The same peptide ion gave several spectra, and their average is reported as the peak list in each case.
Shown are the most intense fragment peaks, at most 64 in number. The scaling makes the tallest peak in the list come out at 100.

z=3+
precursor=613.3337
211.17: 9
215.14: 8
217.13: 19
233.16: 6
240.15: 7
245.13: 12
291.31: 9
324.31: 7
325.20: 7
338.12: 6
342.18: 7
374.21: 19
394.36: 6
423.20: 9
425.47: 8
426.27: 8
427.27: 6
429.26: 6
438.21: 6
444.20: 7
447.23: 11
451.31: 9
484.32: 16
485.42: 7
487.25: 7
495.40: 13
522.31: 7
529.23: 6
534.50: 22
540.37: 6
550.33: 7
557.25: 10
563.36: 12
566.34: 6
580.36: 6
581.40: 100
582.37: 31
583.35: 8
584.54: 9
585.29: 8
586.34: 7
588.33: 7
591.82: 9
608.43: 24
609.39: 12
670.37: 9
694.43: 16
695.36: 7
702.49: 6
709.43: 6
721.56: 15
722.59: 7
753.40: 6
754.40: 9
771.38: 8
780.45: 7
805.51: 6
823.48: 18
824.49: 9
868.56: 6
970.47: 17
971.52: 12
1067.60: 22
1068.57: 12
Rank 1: MTNPLLTPFEL(+6.02)PPFSK
Probability: 99%
PTMs: a heavy SILAC label on L11 | Molecular formula: C81[13C]6H134N18O23S | Share of listed intensity explained: 31% | Bond coverage: 8 of 15 | Residues the ladder does not order: M1-T2, N3-P4, L11-K16
Ion assignments: b2-H2O (215.14) | y2-NH3 (217.13) | b2 (233.16) | b4 (444.20) | y9 2+ (534.50) | b5 (557.25) | b6 (670.37) | y6 (694.43) | y6 isotope (695.36) | b7-H2O (753.40) | b7-NH3 (754.40) | b7 (771.38) | y7-H2O (805.51) | y7 (823.48) | y7 isotope (824.49) | b8 (868.56) | y8 (970.47) | y8 isotope (971.52) | y9 (1067.60) | y9 isotope (1068.57)

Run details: Sample: Escherichia coli. Ion dissociation was performed by HCD. Expect fragment mass errors of up to 0.5 m/z.